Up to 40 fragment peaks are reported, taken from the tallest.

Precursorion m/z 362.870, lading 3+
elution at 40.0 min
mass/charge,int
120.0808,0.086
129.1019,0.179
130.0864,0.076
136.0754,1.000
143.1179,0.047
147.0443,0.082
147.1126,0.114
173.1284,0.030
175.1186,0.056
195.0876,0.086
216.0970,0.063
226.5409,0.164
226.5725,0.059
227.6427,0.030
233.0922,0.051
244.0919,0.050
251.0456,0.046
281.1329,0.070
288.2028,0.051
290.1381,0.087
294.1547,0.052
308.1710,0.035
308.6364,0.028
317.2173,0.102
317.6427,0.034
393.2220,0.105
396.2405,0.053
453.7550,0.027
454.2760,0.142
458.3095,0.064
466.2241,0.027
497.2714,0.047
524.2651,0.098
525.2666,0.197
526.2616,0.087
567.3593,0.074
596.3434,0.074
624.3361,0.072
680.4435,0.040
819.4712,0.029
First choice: YNELIHGLK
Conf.: firm, 99%
Alternative assignments: -
Monoisotopic mass: 1085.5869 Da
Cleavages seen: 5 of 8
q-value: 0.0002
Protein: Large ribosomal subunit protein bL20 (rplT, A0AAE5XDI4)
Organism: Fervidobacterium changbaicum
Explained peaks:
136.0754	imm. Y
129.1019	y1-H2O
454.2760	y4
147.1126	y1
317.2173	y3
195.0876	internal HG
130.0864	y1-NH3
567.3593	y5
216.0970	internal NE-CO
396.2405	y7-H2O²⁺
244.0919	internal NE
680.4435	y6
308.1710	internal IHG
227.6427	y4²⁺
453.7550	y8-NH3²⁺

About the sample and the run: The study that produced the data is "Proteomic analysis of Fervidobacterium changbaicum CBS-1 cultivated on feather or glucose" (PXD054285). Species of origin: Fervidobacterium changbaicum. Recorded for this sample: strain: CBS-1; genome: CP026721. The digest was prepared with trypsin. Spectra from Orbitrap Exploris 480.